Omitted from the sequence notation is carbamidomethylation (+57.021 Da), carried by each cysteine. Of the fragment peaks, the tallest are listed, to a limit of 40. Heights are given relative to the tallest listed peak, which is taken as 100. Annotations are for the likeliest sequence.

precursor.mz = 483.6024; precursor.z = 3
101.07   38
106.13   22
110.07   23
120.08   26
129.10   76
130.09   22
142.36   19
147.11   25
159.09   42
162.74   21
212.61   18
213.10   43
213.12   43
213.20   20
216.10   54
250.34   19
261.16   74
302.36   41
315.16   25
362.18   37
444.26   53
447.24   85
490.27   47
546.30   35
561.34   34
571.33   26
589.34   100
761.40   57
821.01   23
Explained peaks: 147.11 y(1) +K | 261.16 y(2) +N | 447.24 y(3) +W | 546.30 y(4) +V | 761.40 y(6) +SQ | 490.27 b(4) | 589.34 b(5) +V | 129.10 y(1)-H2O | 130.09 y(1)-NH3 | 571.33 b(5)-H2O | 216.10 int(SQ) | 315.16 int(VSQ) | 101.07 imm. Q | 120.08 imm. F | 159.09 imm. W
Peptide call: KVFDVVSQVWNK, 99%
Modified residues: none
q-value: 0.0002
Taxon: Saccharomyces cerevisiae
Order not fixed by the main ion series: K1-D4, S7-Q8

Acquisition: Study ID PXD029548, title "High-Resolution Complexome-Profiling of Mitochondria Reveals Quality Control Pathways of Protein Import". Source species: Saccharomyces cerevisiae. The peptides result from digestion with trypsin. Acquired on Orbitrap Exploris 480.